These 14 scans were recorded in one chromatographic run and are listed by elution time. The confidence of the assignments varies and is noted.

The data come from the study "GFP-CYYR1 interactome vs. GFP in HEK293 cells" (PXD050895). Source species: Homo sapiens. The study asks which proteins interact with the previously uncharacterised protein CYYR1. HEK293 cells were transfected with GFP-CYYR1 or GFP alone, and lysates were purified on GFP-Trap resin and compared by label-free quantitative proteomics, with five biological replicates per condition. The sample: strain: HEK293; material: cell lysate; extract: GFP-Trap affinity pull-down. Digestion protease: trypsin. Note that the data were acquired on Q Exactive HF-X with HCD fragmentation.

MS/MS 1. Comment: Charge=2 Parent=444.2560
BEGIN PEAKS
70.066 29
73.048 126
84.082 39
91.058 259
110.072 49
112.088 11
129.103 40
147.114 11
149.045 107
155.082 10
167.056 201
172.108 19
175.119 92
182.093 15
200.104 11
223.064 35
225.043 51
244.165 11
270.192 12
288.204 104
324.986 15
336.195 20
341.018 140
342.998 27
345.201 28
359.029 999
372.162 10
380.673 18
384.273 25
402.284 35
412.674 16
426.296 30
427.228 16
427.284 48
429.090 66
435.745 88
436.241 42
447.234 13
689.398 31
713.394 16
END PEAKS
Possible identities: {"RVEEAKR": "40%", "GPRTSTIR": "5%", "anything else": "55%"}
Measured neutral mass: 886.497 Da
Explained peaks (best match):
- 84.08: K-NH3 immonium
- 112.09: R-NH3 immonium
- 175.12: y1
- 435.75: prec-NH3++
- 713.39: b6

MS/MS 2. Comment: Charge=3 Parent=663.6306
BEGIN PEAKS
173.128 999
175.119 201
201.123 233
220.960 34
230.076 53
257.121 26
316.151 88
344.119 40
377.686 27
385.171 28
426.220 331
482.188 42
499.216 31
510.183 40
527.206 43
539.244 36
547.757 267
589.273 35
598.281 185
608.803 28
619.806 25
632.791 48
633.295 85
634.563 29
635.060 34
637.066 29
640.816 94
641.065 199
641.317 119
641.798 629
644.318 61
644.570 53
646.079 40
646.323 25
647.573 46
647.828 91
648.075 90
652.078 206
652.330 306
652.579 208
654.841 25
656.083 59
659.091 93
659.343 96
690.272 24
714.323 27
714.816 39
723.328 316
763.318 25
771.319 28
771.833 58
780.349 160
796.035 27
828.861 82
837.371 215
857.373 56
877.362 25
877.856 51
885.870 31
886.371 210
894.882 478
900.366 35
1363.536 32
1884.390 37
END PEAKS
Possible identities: {"SLDNNYSTPNERGDHNR": "99%"}
Cleavages seen: 10 of 16
Taxon: Homo sapiens
Measured neutral mass: 1987.870 Da
Order taken from the database: S1-L2, P9-E11, R12-D14, H15-N16
Explained peaks:
- 173.13: a2
- 175.12: y1
- 201.12: b2
- 230.08: DN internal
- 316.15: b3
- 344.12: DNN internal
- 377.69: y6++
- 426.22: y3
- 527.21: b5-NH3
- 539.24: y9-NH3++
- 547.76: y9++
- 589.27: y10-H2O++
- 598.28: y10++
- 632.79: y11-H2O++
- 641.80: y11++
- 690.27: b6-NH3
- 714.32: y12-H2O++
- 714.82: y12-NH3++
- 723.33: y12++
- 771.83: y13-NH3++
- 780.35: y13++
- 828.86: y14-NH3++
- 837.37: y14++
- 877.36: b8-H2O
- 886.37: y15-NH3++
- 894.88: y15++

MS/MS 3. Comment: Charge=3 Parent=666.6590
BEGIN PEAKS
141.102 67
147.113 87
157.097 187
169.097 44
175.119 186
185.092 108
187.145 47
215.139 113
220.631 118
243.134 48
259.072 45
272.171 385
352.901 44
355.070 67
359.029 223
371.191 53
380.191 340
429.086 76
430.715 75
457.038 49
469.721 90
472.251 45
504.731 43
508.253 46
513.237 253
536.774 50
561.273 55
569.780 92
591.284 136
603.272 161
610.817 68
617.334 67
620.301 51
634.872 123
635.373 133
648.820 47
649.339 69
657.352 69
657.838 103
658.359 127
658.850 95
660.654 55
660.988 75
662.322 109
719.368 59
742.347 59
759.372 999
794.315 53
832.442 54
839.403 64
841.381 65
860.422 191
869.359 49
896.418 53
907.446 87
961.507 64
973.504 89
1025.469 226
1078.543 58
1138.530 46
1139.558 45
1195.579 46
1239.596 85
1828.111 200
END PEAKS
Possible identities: {"SPPREGSQGELTPANSQSR": "99%"}
Cleavages seen: 9 of 18
Taxon: Homo sapiens
Measured neutral mass: 1996.955 Da
Order taken from the database: S1-P2, P3-Q8, N15-S18
Explained peaks:
- 141.10: PA-CO internal
- 157.10: a2
- 169.10: PA internal
- 175.12: y1
- 185.09: b2
- 187.15: LT-CO internal
- 215.14: LT internal
- 243.13: EL internal
- 380.19: y7++
- 430.72: y8++
- 513.24: b10++
- 569.78: b11++
- 591.28: y5
- 620.30: b12++
- 660.65: prec-H2O+++
- 660.99: prec-NH3+++
- 662.32: y6
- 742.35: y7-NH3
- 759.37: y7
- 839.40: b8
- 860.42: y8
- 896.42: b9
- 907.45: y17++
- 973.50: y9
- 1025.47: b10
- 1239.60: b12

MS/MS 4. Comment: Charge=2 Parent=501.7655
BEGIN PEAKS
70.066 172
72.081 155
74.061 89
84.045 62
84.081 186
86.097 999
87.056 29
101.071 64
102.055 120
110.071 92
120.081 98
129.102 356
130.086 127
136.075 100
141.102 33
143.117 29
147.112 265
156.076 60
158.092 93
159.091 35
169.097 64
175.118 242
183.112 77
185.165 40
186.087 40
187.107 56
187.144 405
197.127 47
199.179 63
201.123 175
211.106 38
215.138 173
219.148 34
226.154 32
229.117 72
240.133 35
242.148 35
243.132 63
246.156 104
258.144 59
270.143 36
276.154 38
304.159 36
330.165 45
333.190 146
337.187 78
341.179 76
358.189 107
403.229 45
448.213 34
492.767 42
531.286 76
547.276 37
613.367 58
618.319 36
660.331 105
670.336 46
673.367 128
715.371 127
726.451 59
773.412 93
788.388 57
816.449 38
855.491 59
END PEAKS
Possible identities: {"TLDPKDWK": "99%"}
Cleavages seen: 5 of 7
Taxon: Homo sapiens
Measured neutral mass: 1001.516 Da
Order taken from the database: T1-L2, P4-K5
Explained peaks:
- 70.07: P immonium
- 74.06: a1
- 84.08: K-NH3 immonium
- 86.10: L/I immonium
- 129.10: y1-H2O
- 130.09: y1-NH3
- 147.11: y1
- 159.09: W immonium
- 187.14: a2
- 197.13: b2-H2O
- 201.12: LD-CO internal
- 215.14: b2
- 226.15: PK internal
- 229.12: LD internal
- 330.17: b3
- 333.19: y2
- 337.19: y5++
- 341.18: DPK internal
- 448.21: y3
- 492.77: prec-H2O++
- 670.34: b6
- 673.37: y5
- 788.39: y6

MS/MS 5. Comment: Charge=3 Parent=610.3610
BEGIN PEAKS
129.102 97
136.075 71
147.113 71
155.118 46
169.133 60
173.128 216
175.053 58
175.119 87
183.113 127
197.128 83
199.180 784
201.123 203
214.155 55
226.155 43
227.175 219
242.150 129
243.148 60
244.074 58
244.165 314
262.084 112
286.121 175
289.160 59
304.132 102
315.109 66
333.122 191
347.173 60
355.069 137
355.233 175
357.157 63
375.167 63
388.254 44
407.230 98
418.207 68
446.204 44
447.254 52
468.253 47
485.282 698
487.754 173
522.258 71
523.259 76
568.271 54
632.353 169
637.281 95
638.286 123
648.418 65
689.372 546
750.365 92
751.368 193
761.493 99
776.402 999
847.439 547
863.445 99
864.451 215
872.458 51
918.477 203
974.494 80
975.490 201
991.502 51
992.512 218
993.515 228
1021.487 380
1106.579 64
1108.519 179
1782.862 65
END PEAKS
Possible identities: {"ILHHLEEPVIFIGALK": "90%"}
Cleavages seen: 6 of 15
Taxon: Homo sapiens
Measured neutral mass: 1828.061 Da
Order taken from the database: H3-E7, P8-V9, F11-I12, G13-L15
Explained peaks:
- 129.10: y1-H2O
- 147.11: y1
- 199.18: a2
- 227.18: b2
- 242.15: b4-H2O++
- 388.25: y4
- 648.42: y6
- 761.49: y7
- 872.46: b7
Probable co-eluting peptide: IIQLLDDYPK (2+, m/z 609.34): y2 244.17, b3 355.23, y3 407.23, y4 522.26, y5 637.28, y6 750.37, y7 863.45, y8 991.50

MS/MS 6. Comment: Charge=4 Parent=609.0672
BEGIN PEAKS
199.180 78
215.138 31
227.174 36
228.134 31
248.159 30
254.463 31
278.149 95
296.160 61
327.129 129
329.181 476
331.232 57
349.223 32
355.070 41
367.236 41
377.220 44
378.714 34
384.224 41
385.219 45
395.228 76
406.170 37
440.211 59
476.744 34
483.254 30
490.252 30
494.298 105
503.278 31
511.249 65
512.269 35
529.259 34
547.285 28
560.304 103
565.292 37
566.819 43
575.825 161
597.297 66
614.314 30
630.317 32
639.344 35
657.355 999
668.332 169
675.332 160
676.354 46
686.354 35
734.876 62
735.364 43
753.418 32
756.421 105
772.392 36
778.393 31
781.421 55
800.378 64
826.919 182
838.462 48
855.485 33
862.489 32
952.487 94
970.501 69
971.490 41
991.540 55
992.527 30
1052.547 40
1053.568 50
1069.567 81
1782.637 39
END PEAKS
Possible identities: {"RLDPDAIPSPIQVIEDDRNNR": "90%"}
Cleavages seen: 7 of 20
Taxon: Homo sapiens
Measured neutral mass: 2432.240 Da
Order taken from the database: R1-D3, P4-D5, I11-R21
Explained peaks:
- 385.22: b3
- 483.25: b9++
- 490.25: y12+++
- 597.30: b5
- 668.33: b6
- 686.35: y11++
- 734.88: y12++
- 753.42: a7
- 778.39: y13++
- 781.42: b7
- 826.92: y14++

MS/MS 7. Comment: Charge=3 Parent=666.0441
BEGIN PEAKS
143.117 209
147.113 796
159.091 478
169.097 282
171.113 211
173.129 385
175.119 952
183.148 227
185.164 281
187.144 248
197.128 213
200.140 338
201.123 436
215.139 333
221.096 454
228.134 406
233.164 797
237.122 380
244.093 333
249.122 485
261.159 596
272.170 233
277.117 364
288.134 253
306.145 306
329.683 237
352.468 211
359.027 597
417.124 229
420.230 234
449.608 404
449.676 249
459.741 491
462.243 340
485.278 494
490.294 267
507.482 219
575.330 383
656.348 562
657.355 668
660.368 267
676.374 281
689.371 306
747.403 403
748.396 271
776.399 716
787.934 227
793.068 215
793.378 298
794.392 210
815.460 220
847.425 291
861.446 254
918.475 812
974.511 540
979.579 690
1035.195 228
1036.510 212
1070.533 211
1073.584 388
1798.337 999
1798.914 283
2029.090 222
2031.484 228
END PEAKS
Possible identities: {"RASFITANGVSLLKDLYK": "90%"}
Cleavages seen: 8 of 17
Taxon: Homo sapiens
Measured neutral mass: 1995.110 Da
Order taken from the database: R1-F4, S11-Y17
Explained peaks:
- 147.11: y1
- 288.13: ASF-H2O internal
- 306.15: ASF internal
- 329.68: b6-H2O++
- 459.74: b9++
- 462.24: b4
- 490.29: y8++
- 575.33: b5
- 657.36: b13-NH3++
- 660.37: prec-NH3+++
- 676.37: b6
- 747.40: b7
- 861.45: b8
- 918.48: b9
- 979.58: y8

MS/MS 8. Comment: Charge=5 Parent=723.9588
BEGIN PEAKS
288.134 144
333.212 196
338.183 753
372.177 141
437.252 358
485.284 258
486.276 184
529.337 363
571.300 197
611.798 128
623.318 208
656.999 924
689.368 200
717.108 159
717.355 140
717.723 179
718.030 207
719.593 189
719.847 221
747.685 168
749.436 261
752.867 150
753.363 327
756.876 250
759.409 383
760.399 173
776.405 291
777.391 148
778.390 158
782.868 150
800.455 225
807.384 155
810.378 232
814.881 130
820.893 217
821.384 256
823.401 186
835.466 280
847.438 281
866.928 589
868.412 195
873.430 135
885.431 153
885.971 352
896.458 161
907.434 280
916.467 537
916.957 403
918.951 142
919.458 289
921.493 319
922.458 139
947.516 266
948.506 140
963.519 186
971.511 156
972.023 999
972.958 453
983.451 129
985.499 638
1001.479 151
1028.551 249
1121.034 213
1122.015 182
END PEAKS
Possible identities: {"EWIKPIM(ox)FSGGIGSMEADHISKEAPEPGMEVVK": "60%", "anything else": "40%"}
Measured neutral mass: 3614.758 Da
Explained peaks:
- 288.13: a2
- 747.69: y21+++
- 749.44: b6-H2O
- 759.41: y7
- 760.40: b14++
- 823.40: y24+++
- 896.46: b7-H2O
- 916.96: b17-H2O++
- 918.95: y17++
- 919.46: y17++ iso1
- 983.45: b18++
- 985.50: y9
- 1121.03: y21++

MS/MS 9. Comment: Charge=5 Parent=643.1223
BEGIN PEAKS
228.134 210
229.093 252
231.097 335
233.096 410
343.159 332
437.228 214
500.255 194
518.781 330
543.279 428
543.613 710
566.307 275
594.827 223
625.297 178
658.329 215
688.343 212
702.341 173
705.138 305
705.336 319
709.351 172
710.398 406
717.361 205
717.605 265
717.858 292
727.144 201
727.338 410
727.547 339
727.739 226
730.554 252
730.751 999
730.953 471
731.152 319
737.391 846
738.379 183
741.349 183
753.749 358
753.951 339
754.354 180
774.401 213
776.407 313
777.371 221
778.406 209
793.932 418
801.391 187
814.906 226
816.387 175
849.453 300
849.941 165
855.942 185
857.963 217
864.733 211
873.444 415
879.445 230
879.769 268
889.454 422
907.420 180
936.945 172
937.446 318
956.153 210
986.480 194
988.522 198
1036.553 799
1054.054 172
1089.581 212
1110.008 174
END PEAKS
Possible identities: {"MTITEFMNHPWIMQSTKVPQTPLHTSR": "90%"}
Cleavages seen: 8 of 26
Taxon: Homo sapiens
Measured neutral mass: 3210.575 Da
Order taken from the database: M1-T2, T4-E5, F6-H9, P10-I12, M13-V18, P19-T21, P22-L23, H24-R27
Explained peaks:
- 233.10: b2
- 500.26: y4
- 518.78: y9++
- 705.34: b6-H2O
- 710.40: y6
- 855.94: y15++
- 879.45: y22+++
- 956.15: y24+++
- 1036.55: y9
- 1054.05: y18++

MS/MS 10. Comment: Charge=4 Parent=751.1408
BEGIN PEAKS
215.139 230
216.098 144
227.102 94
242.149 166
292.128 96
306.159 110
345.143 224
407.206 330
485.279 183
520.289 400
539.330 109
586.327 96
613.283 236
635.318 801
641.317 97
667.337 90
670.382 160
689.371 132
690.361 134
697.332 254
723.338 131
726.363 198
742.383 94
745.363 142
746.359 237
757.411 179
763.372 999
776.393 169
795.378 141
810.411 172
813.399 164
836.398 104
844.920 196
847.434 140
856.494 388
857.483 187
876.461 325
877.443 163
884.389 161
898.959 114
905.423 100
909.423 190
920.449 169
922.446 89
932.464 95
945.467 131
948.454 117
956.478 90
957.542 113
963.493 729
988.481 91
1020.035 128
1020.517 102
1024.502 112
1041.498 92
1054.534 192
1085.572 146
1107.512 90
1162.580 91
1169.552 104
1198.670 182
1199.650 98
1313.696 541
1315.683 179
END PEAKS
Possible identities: {"VDRLSVSVTQLDPKEEELSLQDITMR": "99%"}
Cleavages seen: 14 of 25
Taxon: Homo sapiens
Measured neutral mass: 3000.534 Da
Order taken from the database: V1-V6, Q10-L11, P13-E16, E17-L18, M25-R26
Explained peaks:
- 215.14: IT internal
- 242.15: QL internal
- 306.16: y2
- 407.21: y3
- 520.29: y4
- 613.28: PKEEE internal
- 635.32: y5
- 670.38: b6
- 723.34: y12-H2O++
- 726.36: PKEEEL internal
- 745.36: y6-H2O
- 746.36: y6-NH3
- 757.41: b7
- 763.37: y6
- 844.92: y14++
- 856.49: b8
- 876.46: y7
- 898.96: b16++
- 945.47: y8-H2O
- 957.54: b9
- 963.49: y8
- 1020.04: b18++
- 1054.53: b19-H2O++
- 1198.67: b11
- 1313.70: b12

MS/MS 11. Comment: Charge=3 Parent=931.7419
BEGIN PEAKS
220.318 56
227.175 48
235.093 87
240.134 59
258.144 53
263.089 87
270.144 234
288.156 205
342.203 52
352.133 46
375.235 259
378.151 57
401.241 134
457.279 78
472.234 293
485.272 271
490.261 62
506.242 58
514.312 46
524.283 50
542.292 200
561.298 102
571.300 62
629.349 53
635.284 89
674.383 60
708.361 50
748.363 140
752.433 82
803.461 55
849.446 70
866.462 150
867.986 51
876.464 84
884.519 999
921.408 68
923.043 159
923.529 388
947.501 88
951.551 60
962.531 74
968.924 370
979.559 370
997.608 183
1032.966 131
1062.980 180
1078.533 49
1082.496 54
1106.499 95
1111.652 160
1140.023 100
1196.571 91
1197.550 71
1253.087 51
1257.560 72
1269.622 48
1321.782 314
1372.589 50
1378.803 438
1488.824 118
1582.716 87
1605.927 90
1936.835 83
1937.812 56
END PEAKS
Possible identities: {"MMYGVSPWGDSPIDFEDSAHVPCPR": "90%"}
Cleavages seen: 10 of 24
Taxon: Homo sapiens
Measured neutral mass: 2792.204 Da
Order taken from the database: Y3-V5, P7-W8, G9-S11, P12-I13, F15-A19, P22-R25
Explained peaks:
- 235.09: a2
- 263.09: b2
- 472.23: y4
- 571.30: y5
- 708.36: y6
- 921.41: y17++
- 1062.98: y19++
- 1106.50: y20++
- 1257.56: y11
- 1372.59: y12
- 1582.72: y14

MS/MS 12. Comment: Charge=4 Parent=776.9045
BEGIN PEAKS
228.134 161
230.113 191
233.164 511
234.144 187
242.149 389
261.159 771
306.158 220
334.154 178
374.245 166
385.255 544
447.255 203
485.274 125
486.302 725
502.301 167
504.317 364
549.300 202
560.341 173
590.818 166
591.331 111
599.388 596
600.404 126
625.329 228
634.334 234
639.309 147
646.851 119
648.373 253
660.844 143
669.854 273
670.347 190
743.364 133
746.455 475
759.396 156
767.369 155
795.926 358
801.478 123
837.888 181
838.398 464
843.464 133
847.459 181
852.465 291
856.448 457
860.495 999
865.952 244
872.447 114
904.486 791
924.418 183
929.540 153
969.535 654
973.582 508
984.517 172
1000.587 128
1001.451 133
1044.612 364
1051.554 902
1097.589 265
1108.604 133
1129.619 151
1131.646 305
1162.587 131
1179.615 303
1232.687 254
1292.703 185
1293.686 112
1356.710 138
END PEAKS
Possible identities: {"KVTEDALIRTVSYNILADTYAQTEFSR": "90%"}
Cleavages seen: 7 of 26
Taxon: Homo sapiens
Measured neutral mass: 3103.589 Da
Order taken from the database: K1-N14, L16-T19, E24-R27
Explained peaks:
- 639.31: y5
- 648.37: b12-H2O++
- 767.37: y6
- 795.93: b14++
- 838.40: y7
- 843.46: b15-H2O++
- 852.47: b15++
- 856.45: b23+++
- 1001.45: y8
Probable co-eluting peptide: IGTADRELIQTSALNFLTPLR (3+, m/z 777.10): y3 385.26, y4 486.30, y5 599.39, b7 743.36, y6 746.46, y7 860.50, b9 969.54, y8 973.58, y9 1044.61, b10 1097.59, y10 1131.65, b13 1356.71

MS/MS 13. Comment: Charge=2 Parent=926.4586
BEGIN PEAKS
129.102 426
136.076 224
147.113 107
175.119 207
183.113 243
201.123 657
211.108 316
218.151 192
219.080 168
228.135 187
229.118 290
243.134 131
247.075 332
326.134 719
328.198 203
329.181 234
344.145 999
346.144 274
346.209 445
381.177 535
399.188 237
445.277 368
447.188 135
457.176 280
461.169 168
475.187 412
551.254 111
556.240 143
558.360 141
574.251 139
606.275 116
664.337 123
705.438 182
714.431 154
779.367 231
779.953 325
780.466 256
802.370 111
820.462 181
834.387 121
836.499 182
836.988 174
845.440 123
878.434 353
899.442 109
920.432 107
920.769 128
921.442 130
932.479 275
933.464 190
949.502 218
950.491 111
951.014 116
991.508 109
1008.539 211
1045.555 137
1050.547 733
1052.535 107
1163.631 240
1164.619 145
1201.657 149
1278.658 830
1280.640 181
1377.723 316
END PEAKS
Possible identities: {"EVDMVDITEDFLVQAK": "99%"}
Cleavages seen: 14 of 15
Taxon: Homo sapiens
Measured neutral mass: 1850.903 Da
Order taken from the database: E1-V2
Explained peaks:
- 129.10: y1-H2O
- 147.11: y1
- 201.12: a2
- 211.11: b2-H2O
- 218.15: y2
- 219.08: DM-CO internal
- 228.14: VQ internal
- 229.12: b2
- 247.08: DM internal
- 326.13: b3-H2O
- 328.20: y3-H2O
- 329.18: y3-NH3
- 344.15: b3
- 346.14: VDM internal
- 346.21: y3
- 445.28: y4
- 447.19: a4
- 457.18: b4-H2O
- 461.17: DMVD internal
- 475.19: b4
- 556.24: b5-H2O
- 558.36: y5
- 574.25: b5
- 705.44: y6
- 802.37: b7
- 820.46: y7
- 932.48: y8-NH3
- 949.50: y8
- 1050.55: y9
- 1163.63: y10
- 1278.66: y11
- 1377.72: y12

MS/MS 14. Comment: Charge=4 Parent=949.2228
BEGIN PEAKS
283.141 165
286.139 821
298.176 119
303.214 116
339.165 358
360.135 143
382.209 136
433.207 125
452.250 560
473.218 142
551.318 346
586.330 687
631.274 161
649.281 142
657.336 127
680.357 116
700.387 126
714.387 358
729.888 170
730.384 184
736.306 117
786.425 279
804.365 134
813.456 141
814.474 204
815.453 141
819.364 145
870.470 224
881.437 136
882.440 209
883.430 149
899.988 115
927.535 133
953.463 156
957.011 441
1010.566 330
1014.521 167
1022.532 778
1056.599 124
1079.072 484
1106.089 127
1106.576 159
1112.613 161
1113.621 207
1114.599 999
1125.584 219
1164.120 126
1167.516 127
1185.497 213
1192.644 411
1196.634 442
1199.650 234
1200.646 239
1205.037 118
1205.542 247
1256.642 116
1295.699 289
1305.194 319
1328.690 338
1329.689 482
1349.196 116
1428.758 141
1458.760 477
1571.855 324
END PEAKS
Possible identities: {"DGIFSESTFNSPQGVAIMNNIIYVADTENHLIRK": "99%"}
Cleavages seen: 19 of 33
Taxon: Homo sapiens
Measured neutral mass: 3792.862 Da
Order taken from the database: D1-I3, S5-E6, T8-S11, P12-Q13, N20-I21, T27-I32, R33-K34
Explained peaks:
- 283.14: PQG internal
- 286.14: b3
- 303.21: y2
- 360.14: MNN internal
- 382.21: PQGV internal
- 433.21: b4
- 473.22: IMNN internal
- 631.27: b6-H2O
- 649.28: b6
- 729.89: y12++
- 730.38: y12++ iso1
- 736.31: b7
- 786.43: y13++
- 819.36: b8-H2O
- 870.47: y23+++
- 899.99: y15++
- 957.01: y16++
- 1010.57: y8
- 1022.53: y17++
- 1079.07: y18++
- 1106.09: y19-NH3++
- 1114.60: y19++
- 1125.58: y9
- 1164.12: y20++
- 1185.50: b11
- 1192.64: y21++
- 1196.63: y10
- 1295.70: y11
- 1305.19: y23++
- 1458.76: y12
- 1571.86: y13